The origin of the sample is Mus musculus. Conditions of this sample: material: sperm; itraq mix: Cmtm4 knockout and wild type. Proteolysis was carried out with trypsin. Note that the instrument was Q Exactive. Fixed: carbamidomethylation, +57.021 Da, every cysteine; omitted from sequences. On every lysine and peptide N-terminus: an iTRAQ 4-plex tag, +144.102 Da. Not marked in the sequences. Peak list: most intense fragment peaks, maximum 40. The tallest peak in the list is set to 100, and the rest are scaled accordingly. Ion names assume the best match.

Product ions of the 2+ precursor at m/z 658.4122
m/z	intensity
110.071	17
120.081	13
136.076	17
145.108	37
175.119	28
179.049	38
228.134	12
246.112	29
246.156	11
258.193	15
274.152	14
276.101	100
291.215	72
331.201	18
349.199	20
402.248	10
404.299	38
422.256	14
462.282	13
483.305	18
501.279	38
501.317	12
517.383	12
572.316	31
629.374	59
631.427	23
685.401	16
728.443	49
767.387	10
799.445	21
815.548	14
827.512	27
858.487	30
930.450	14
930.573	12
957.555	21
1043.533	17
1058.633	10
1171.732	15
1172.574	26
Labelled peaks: 145.108 = intact tag, 258.193 = b1, 291.215 = y1, 404.299 = y2, 501.279 = b3, 517.383 = y3, 572.316 = b4, 631.427 = y4, 685.401 = b5, 799.445 = b6, 815.548 = y6, 930.573 = y7, 1058.633 = y8
Proposed sequence: LQDAINILK (high, 99%)
Mods: only the fixed ones; Elemental formula: C54[13C]6H106N14[15N]2O16; Intensity explained: 34%; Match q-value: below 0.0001; Organism: Mus musculus; Observed mass: 1314.810 Da